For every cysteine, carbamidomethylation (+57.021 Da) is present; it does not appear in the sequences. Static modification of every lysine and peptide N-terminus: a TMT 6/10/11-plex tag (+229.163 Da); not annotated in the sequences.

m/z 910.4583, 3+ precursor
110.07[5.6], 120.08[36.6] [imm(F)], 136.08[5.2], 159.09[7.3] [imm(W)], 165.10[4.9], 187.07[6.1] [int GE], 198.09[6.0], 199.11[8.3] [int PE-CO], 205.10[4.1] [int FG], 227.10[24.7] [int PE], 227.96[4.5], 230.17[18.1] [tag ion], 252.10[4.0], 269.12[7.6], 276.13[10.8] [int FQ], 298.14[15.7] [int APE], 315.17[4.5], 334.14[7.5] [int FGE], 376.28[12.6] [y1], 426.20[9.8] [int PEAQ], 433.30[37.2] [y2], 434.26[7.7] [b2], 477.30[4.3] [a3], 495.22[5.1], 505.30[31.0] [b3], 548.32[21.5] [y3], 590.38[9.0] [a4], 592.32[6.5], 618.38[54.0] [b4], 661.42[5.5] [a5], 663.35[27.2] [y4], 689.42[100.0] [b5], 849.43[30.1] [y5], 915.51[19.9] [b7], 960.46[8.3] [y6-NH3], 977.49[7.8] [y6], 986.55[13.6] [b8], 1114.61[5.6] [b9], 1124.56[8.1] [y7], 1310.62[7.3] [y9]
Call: GFAIAPEAQSAFGEFQWDDGK
Posterior probability: 99%
Not ruled out: none close
Modified residues: only the fixed ones
Elemental formula: C120[13C]8H183N27[15N]2O37
Calculated monoisotopic mass: 2728.3539 Da
Error: -0.3 ppm
Matched intensity: 91%
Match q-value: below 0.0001

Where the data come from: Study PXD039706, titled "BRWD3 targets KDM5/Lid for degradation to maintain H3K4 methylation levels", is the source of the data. The sample material stems from Drosophila melanogaster. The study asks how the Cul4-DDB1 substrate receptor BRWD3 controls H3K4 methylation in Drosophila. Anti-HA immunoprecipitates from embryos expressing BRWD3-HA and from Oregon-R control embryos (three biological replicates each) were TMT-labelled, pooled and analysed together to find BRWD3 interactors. Experimental condition: material: embryos; time: 18-24 h after egg laying; extract: anti-HA immunoprecipitation; mixed conditions: BRWD3-HA IP and Oregon-R control IP, 3 replicates each. Protease used: trypsin. Fragmentation by HCD; spectra measured on Orbitrap Fusion.